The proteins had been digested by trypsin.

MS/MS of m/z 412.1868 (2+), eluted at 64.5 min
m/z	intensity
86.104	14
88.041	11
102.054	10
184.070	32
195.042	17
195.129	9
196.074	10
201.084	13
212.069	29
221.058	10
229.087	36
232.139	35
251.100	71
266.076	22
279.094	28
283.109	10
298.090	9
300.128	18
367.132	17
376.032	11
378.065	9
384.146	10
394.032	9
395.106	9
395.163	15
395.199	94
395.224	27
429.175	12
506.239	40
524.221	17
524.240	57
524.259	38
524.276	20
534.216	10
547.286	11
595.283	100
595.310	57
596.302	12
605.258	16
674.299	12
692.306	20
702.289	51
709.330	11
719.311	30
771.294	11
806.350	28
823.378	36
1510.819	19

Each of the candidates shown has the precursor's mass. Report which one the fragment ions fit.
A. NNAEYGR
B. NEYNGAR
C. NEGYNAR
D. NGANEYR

NNAEYGR, labeled A. The b and y ion matches total 7 for A, 1 for B, 1 for C and 1 for D.

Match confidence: 99%
Labelled peaks: 102.054 (Imm-E), 212.069 (b(2)-17), 232.139 (y(2)), 300.128 (b(3)), 395.199 (y(3)), 429.175 (b(4)), 506.239 (y(4)-18), 524.240 (y(4)), 595.283 (y(5)), 692.306 (y(6)-17), 709.330 (y(6))